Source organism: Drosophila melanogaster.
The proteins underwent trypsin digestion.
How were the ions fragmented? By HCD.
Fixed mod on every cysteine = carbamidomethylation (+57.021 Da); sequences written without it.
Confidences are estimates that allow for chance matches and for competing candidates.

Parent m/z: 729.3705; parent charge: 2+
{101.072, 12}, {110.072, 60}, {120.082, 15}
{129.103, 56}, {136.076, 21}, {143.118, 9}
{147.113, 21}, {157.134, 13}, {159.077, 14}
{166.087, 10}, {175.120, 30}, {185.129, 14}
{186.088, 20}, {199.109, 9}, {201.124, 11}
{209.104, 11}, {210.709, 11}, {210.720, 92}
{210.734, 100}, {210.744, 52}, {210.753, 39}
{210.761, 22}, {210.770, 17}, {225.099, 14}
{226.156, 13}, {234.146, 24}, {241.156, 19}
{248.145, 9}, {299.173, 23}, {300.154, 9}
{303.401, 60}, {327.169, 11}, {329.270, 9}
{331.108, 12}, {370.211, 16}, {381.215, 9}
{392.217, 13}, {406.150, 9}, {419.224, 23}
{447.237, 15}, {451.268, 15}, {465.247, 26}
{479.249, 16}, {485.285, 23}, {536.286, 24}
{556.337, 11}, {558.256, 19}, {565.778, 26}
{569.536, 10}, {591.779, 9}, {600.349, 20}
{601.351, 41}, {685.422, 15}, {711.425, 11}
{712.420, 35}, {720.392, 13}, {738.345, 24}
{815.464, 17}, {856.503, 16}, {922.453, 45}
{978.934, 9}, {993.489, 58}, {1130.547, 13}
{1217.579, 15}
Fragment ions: y1 +K 147.113 | y2 +S 234.146 | y4 +SA 392.217 | y5 +S 479.249 | y7 +LQ 720.392 | y9 +SD 922.453 | y10 +A 993.489 | y11 +H 1130.547 | y11(2+) 565.778 | y12 +S 1217.579 | b2 +[Formyl]-VI 241.156 | b4 +SH 465.247 | b5 +A 536.286 | b7 +SD 738.345 | y1-H2O 129.103 | b4-H2O 447.237 | imm. Q 101.072 | imm. H 110.072
Best candidate: [Formyl]-VISHASDLQSSASK
Confidence in the match: 0.85
Alternatives: none of these (0.15)
Molecular formula: C60H100N18O24; Calculated monoisotopic mass: 1456.7158 Da; Mass error: +7.3 ppm; Intensity explained: 33%; Cleavages seen: 9 of 13; From protein: Pyruvate carboxylase (Pcb, Q0E9E2); Organism: Drosophila melanogaster; Precursor neutral mass: 1456.726 Da; Order not shown by the fragments: V1-I2, S6-D7, L8-Q9, S11-A12